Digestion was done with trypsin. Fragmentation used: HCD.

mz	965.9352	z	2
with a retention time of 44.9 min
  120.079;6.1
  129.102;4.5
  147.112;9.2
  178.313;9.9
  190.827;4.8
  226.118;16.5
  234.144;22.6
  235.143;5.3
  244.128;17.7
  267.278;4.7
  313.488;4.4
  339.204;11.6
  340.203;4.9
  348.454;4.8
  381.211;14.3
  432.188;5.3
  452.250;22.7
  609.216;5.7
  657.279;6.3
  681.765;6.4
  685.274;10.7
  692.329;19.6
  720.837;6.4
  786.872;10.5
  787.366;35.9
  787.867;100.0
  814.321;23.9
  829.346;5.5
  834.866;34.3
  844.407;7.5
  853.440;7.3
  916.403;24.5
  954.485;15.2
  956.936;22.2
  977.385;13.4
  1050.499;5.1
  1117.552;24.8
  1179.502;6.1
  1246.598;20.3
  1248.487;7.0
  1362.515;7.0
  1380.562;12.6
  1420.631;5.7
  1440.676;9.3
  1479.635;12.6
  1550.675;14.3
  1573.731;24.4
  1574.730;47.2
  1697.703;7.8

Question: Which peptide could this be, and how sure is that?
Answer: VYC[Nethylmaleimide]GHEYTTSNVAFSK [0.99]

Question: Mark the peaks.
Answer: 120.079: immonium F, 129.102: y(1)-H2O+, 147.112: y(1)+, 234.144: y(2)+, 235.143: a(2)+, 381.211: y(3)+, 452.250: y(4)+, 657.279: a(5)+, 681.765: b(11)-H2O++, 685.274: b(5)+, 692.329: y(12)++, 720.837: y(13)++, 814.321: b(6)+, 834.866: y(14)++, 853.440: y(8)+, 916.403: y(15)++, 954.485: y(9)+, 956.936: precursor-H2O++, 977.385: b(7)+, 1117.552: y(10)+, 1246.598: y(11)+, 1248.487: b(10)-H2O+, 1380.562: b(11)+, 1440.676: y(13)+, 1479.635: b(12)+, 1550.675: b(13)+, 1697.703: b(14)+

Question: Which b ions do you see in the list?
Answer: b5, b6, b7, b11, b12, b13 and b14.